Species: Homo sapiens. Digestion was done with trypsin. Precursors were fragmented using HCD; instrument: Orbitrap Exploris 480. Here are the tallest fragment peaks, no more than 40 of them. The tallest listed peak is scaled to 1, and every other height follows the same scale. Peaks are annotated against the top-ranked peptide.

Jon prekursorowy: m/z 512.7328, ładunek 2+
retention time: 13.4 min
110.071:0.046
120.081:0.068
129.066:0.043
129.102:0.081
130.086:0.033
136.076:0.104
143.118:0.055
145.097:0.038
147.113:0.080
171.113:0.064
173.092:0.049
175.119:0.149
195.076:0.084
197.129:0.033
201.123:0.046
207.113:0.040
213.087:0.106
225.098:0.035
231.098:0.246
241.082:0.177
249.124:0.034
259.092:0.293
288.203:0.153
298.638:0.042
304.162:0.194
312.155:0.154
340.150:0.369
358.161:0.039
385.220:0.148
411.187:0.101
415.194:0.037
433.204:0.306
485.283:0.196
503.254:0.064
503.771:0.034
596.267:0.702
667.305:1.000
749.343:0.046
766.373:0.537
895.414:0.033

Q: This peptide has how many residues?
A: 8 amino acid residues.

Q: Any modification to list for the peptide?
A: No, there is none to report.

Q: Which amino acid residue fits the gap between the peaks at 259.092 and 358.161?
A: Gap of 99.069 observed, consistent with residue mass 99.068 for valine (V).

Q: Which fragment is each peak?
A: 136.076 -> immonium Y, 143.118 -> VA-CO internal, 171.113 -> VA internal, 175.119 -> y1+, 231.098 -> a2+, 241.082 -> b2-H2O+, 259.092 -> b2+, 298.638 -> y4++, 304.162 -> y2+, 340.150 -> b3-H2O+, 358.161 -> b3+, 411.187 -> b4-H2O+, 415.194 -> y3-H2O+, 433.204 -> y3+, 596.267 -> y4+, 667.305 -> y5+, 749.343 -> y6-NH3+, 766.373 -> y6+, 895.414 -> y7+

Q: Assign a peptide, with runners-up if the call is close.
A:
1. EEVAYEER (99%)